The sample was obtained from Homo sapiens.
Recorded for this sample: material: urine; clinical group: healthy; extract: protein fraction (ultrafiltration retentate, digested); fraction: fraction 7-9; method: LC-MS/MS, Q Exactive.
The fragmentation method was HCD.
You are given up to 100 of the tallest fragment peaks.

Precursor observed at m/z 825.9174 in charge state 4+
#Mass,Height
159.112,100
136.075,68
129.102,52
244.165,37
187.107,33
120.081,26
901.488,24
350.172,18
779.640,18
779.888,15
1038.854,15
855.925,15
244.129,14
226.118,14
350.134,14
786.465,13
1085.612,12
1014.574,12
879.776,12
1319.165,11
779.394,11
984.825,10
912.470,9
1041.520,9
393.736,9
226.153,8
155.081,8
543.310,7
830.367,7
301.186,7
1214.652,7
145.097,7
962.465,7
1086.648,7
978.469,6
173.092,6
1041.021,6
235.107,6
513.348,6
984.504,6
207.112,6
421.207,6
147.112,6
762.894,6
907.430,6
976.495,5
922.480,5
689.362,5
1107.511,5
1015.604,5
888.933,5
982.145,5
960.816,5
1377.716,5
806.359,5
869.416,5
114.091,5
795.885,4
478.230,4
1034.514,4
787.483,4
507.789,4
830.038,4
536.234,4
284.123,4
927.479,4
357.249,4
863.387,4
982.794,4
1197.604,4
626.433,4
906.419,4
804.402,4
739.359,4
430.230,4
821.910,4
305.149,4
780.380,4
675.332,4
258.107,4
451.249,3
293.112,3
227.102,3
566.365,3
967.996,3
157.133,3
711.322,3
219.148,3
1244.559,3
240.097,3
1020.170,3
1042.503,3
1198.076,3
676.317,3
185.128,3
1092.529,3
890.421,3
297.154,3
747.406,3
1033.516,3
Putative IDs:
  SVYADKPETTKEQLGEFYEALDC[+57.0215]LRIPK, secure, 99%
Chemical formula: C147H230N36O48S | Calculated mass: 3299.6384 Da | Mass error: +0.6 ppm | Backbone bonds with an ion: 23 of 27 | Protein match: Alpha-1-acid glycoprotein 1 (ORM1, P02763) | Precursor neutral mass: 3299.640 Da | Order not shown by the fragments: S1-V2, P7-E8, G15-E16
Peaks accounted for:
* 120.081 = F immonium
* 129.102 = y1-H2O+
* 136.075 = Y immonium
* 147.112 = y1+
* 157.133 = internal-AL-CO
* 159.112 = a2+
* 185.128 = internal-AL
* 187.107 = b2+
* 207.112 = internal-YA-CO
* 226.153 = y2-H2O+
* 227.102 = internal-PE
* 235.107 = internal-YA
* 240.097 = internal-EQ-H2O
* 244.129 = internal-DK
* 244.165 = y2+
* 258.107 = internal-EQ
* 293.112 = internal-YE
* 350.134 = internal-YAD
* 350.172 = b3+
* 357.249 = y3+
* 393.736 = y6++
* 421.207 = b4+
* 451.249 = y7++
* 478.230 = internal-YADK
* 507.789 = y8++
* 513.348 = y4+
* 536.234 = b5+
* 543.310 = y9++
* 626.433 = y5+
* 675.332 = b12++
* 689.362 = y11++
* 739.359 = b13++
* 762.894 = y12++
* 779.394 = y26++++
* 779.640 = y26++++ M+1
* 779.888 = y26++++ M+2
* 786.465 = y6+
* 855.925 = y14++
* 879.776 = y22+++
* 888.933 = b16++
* 890.421 = b8+
* 901.488 = y7+
* 912.470 = y15++
* 922.480 = y23+++
* 960.816 = y24+++
* 962.465 = b17++
* 976.495 = y16++
* 982.145 = b25+++
* 984.504 = y25+++
* 1014.574 = y8+
* 1038.854 = y26+++
* 1041.021 = y17++
* 1041.520 = y17++ M+1
* 1085.612 = y9+
* 1092.529 = b10+
* 1197.604 = y20-NH3++
* 1214.652 = y10+
* 1319.165 = y22++
* 1377.716 = y11+